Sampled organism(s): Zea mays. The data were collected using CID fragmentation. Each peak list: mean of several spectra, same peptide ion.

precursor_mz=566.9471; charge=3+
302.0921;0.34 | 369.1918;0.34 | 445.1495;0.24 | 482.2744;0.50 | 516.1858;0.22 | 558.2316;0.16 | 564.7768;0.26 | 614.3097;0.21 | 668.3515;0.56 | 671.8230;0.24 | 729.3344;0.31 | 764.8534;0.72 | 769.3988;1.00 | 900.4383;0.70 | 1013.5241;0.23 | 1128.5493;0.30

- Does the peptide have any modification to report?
  No modifications to list.

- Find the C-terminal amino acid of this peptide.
  Arginine (R)

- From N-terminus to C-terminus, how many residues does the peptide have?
  Residues: 15.

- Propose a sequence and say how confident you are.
  GIADDVDLMTWLHGR (99%)

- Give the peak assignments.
  internal ADD (302.0921); y3 (369.1918); internal DDVD (445.1495); y4 (482.2744); y9^2 (564.7768); y10^2 (614.3097); y5 (668.3515); y11^2 (671.8230); y12^2 (729.3344); y13^2 (764.8534); y6 (769.3988); y7 (900.4383); y8 (1013.5241); y9 (1128.5493)

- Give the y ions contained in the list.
  y3, y4, y5, y6, y7, y8, y9, y10, y11, y12 and y13.

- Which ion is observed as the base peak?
  The annotation at m/z 769.3988 is y6, which stands for the last 6 residues (TWLHGR), charge 1+.

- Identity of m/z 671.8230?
  Assignment for m/z 671.8230: y11^2, i.e. the last 11 residues (DVDLMTWLHGR), charge 2+.